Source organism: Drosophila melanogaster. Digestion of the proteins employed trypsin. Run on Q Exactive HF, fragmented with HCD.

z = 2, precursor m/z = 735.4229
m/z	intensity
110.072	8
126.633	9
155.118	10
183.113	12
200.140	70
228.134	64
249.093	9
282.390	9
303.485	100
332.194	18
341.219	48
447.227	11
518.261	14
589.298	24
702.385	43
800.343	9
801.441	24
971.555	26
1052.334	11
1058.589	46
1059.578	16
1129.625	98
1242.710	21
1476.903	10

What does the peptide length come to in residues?
Number of residues: 15.

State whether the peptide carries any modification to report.
No, nothing to report.

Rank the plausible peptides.
NLIASGLVLAADGQK
Reliability: 99%
Other candidates: none close

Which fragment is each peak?
ion	m/z
a2	200.140
b2	228.134
y3	332.194
b3	341.219
y4	447.227
y5	518.261
y6	589.298
y7	702.385
y8	801.441
y10	971.555
y11	1058.589
y12	1129.625
y13	1242.710

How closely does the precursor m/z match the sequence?
With a calculated m/z of 735.4197, the error comes to +4.3 ppm.